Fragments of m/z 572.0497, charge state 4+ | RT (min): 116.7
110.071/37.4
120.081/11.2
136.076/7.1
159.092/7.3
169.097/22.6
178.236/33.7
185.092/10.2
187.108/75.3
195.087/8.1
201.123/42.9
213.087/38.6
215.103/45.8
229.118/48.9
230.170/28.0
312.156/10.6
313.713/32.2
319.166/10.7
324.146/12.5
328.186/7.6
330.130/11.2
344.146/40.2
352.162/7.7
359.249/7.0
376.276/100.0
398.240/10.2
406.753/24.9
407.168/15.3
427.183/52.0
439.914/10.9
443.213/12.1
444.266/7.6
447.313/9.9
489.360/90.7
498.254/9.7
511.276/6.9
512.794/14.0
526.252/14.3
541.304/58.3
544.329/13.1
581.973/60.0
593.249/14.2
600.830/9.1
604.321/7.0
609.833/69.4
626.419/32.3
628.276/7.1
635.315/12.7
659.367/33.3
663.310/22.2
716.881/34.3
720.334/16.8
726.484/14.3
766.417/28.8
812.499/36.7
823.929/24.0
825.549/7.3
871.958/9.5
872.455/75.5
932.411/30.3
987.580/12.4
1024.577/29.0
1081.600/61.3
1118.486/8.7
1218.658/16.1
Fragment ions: imm H = 110.071 | imm W = 159.092 | int PD-CO = 185.092 | a2 = 187.108 | int HG = 195.087 | int DI-CO = 201.123 | int PD = 213.087 | b2 = 215.103 | int DI = 229.118 | cleaved tag = 230.170 | int DVP = 312.156 | y3++ = 313.713 | int WH = 324.146 | b3 = 328.186 | int DVD = 330.130 | int DID = 344.146 | int DVH = 352.162 | y1-NH3 = 359.249 | y1 = 376.276 | y4-NH3++ = 398.240 | y4++ = 406.753 | int HGPD = 407.168 | int DVPD = 427.183 | y9+++ = 439.914 | b4 = 443.213 | y2 = 489.360 | y11+++ = 511.276 | y6++ = 512.794 | int PDVDV = 526.252 | y7++ = 541.304 | y13+++ = 581.973 | y8-H2O++ = 600.830 | y8++ = 609.833 | y3 = 626.419 | y9++ = 659.367 | int PDVDVH = 663.310 | y10++ = 716.881 | y11++ = 766.417 | y4 = 812.499 | y12++ = 823.929 | y13++ = 872.455 | y6 = 1024.577 | y7 = 1081.600 | y8 = 1218.658
Interpretation: VDIDVPDVDVHGPDWHLK[+229.1629]
Conf.: very strong
Competing matches: -
Modifications: a TMT 6/10/11-plex tag on K18
Chemical formula: C101[13C]4H158N25[15N]O31
Calculated monoisotopic mass: 2284.1691 Da
Precursor mass error: +0.3 ppm
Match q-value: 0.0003
Protein: AHNAK nucleoprotein (AHNAK, A0ABI8ARF9)
Taxon: Felis catus

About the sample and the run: The biological source of the sample is Felis catus. The sample: material: kidney medulla. Protease: trypsin. Tandem mass spectra were obtained on Orbitrap Fusion Lumos.